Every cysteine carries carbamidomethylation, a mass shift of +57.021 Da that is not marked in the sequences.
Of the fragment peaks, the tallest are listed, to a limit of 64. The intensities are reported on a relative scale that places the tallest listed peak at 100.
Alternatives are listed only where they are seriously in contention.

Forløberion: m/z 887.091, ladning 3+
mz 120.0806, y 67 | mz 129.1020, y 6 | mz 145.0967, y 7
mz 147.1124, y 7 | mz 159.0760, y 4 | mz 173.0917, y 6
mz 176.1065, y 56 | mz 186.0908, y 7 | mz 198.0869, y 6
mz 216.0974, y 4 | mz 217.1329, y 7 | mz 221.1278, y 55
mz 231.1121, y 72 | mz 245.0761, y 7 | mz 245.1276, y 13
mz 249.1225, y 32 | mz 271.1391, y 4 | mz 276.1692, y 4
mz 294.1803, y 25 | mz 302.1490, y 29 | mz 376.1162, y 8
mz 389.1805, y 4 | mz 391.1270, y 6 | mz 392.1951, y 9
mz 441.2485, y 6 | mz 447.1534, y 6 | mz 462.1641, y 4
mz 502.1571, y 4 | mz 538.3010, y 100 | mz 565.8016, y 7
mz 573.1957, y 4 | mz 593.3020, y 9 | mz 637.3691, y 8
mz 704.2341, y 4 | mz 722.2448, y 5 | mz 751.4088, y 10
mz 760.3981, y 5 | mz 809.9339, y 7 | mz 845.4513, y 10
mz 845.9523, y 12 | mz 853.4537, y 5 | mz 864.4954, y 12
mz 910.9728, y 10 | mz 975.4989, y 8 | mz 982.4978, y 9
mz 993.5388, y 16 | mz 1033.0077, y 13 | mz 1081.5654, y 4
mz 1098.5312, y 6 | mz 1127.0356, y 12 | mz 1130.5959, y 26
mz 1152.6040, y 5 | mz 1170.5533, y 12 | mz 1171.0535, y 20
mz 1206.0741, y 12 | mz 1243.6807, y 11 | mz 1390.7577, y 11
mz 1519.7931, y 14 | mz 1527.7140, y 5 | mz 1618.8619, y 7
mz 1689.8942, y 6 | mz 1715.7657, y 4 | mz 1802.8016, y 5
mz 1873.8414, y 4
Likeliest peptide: FTASGMDEMAVEFLHELNVPFFK (prob. 0.99)
PTMs: none | From protein: N-acetylneuraminate-9-phosphate synthase (NANS, Q9NR45) | Position in protein: 109-131 | Residues whose order the peaks leave open: F1-T2
Peaks accounted for: {"y4": 538.3010, "b2-H2O": 231.1121, "Imm-F": 120.0806, "y3++": 221.1278, "b2": 249.1225, "b3-H2O": 302.1490, "y9": 1130.5959, "y2": 294.1803, "y20++ isotope": 1171.0535, "y8": 993.5388, "y12": 1519.7931, "y17++": 1033.0077, "internal PF": 245.1276, "y21++": 1206.0741, "y20++": 1170.5533, "y14++ isotope": 845.9523, "y19++": 1127.0356, "y7": 864.4954, "y10": 1243.6807, "y11": 1390.7577, "y14++": 845.4513, "y6": 751.4088, "y15++": 910.9728, "internal PFF": 392.1951, "y5": 637.3691, "internal MDE": 376.1162, "y16++": 975.4989, "y13++": 809.9339, "internal TA-CO": 145.0967, "internal DE": 245.0761, "y13": 1618.8619, "y9++": 565.8016, "internal PF-CO": 217.1329, "y1": 147.1124, "y1-H2O": 129.1020, "internal DEMA": 447.1534, "y3": 441.2485, "internal ASG-H2O": 198.0869, "internal SGMD": 391.1270, "y18++": 1098.5312, "internal TA": 173.0917, "y14": 1689.8942, "y12++": 760.3981, "b4-H2O": 389.1805, "internal AS": 159.0760, "y2-H2O": 276.1692, "internal ASG": 216.0974}

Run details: Sample from Homo sapiens. Peptide fragmentation: HCD.